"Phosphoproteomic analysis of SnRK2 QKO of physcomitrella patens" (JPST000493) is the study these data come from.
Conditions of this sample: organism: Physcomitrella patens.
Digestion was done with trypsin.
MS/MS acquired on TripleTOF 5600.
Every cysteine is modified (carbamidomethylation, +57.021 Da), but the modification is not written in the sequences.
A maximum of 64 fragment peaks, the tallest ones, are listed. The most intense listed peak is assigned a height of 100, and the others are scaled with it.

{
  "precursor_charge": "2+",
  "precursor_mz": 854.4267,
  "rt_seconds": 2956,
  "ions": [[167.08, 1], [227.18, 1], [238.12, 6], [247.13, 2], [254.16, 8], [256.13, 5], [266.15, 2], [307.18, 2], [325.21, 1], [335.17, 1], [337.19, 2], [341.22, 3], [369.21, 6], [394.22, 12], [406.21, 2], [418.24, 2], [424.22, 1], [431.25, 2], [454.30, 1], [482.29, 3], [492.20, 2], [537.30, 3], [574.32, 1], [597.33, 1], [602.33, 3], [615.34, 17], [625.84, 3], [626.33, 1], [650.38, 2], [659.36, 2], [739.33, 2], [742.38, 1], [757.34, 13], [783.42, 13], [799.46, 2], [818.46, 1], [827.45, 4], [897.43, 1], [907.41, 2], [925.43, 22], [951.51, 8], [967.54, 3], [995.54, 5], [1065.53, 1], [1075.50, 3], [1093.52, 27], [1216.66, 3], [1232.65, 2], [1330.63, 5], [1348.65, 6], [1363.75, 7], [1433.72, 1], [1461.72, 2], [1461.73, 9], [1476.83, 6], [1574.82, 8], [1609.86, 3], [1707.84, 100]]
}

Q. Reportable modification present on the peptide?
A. Yes, record phosphorylation on S4.

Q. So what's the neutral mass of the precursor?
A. The m/z less the proton mass (1.00728), all multiplied by 2, is 1706.839 Da.

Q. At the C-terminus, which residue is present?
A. The residue is aspartate (D).

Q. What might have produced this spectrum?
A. RPAS(ph)PPAPAPAPSALLD 99%

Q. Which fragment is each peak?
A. 247.13 y2, 431.25 y4, 615.34 y6, 783.42 y8, 951.51 y10, 1216.66 y13, 254.16 b2, 492.20 b4, 757.34 b7, 925.43 b9, 1093.52 b11, 1348.65 b14, 1461.73 b15, 1574.82 b16, 597.33 y6-H2O, 307.18 b3-H2O, 394.22 b4-H3PO4, 659.36 b7-H3PO4, 739.33 b7-H2O, 827.45 b9-H3PO4, 907.41 b9-H2O, 995.54 b11-H3PO4, 1075.50 b11-H2O, 1330.63 b14-H2O, 625.84 b14-H3PO4++, 1363.75 b15-H3PO4, 1476.83 b16-H3PO4, 1065.53 a11, 1707.84 p, 238.12 internal APS-H2O, 256.13 internal APS, 266.15 internal PPA, 369.21 internal PSAL, 424.22 internal PAPSA

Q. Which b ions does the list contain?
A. b2, b4, b7, b9, b11, b14, b15 and b16.

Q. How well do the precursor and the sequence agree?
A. Error -0.3 ppm vs. calculated m/z 854.4269.

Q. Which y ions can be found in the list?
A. y2, y4, y6, y8, y10 and y13.